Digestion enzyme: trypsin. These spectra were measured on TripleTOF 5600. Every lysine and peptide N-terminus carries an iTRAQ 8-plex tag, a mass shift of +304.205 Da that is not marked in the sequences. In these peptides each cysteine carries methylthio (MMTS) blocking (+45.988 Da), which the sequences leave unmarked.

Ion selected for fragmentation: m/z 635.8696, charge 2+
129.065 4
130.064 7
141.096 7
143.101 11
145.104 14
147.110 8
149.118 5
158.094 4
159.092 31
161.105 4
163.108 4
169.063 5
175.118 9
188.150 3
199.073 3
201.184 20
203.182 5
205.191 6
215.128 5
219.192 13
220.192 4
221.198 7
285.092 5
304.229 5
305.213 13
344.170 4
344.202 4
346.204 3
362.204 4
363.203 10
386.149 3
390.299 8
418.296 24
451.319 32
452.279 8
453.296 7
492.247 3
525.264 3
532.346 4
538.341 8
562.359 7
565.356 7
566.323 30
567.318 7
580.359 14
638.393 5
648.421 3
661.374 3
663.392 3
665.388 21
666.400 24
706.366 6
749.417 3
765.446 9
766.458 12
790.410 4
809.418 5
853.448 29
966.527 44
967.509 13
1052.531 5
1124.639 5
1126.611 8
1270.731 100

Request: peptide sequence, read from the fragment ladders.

Neutral precursor mass: 1269.725 Da, from m/z 635.8696 at charge 2+.

y ladder, read from the C-terminal end, beginning with water plus a proton (19.018):
y1 175.118: +156.100 = R
y3 363.203: +188.085 = perhaps S + T (order unknown)
y4 492.247: +129.044 = E
y6 706.366: +214.119 = perhaps L/I + T (order unknown)
y7 853.448: +147.082 = F
MH+ exceeds the last y ion by 417.28, corresponding to L/I with the terminal +304.21

b series, reading in from the N-terminus, initial value a proton (1.007):
b1 418.296: +417.289 = L/I with the terminal +304.21
b2 565.356: +147.060 = F
b3 666.400: +101.044 = T

b 666.400 plus y 492.247 differs from the neutral mass plus two protons by 113.09 = L/I

Partial sequence: LFTLE[188.085]R. L = Leu or Ile.

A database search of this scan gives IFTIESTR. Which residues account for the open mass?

188.085 = ST (calculated 188.080)
Total: 1269.724 Da calculated, 1269.725 Da from the precursor.

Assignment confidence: 98%
Fragment ions:
ion	m/z
y1-NH3	158.094
y1	175.118
tag ion	305.213
y3	363.203
a1	390.299
b1	418.296
y4	492.247
b2	565.356
b3	666.400
y6	706.366
y7	853.448
precursor	1270.731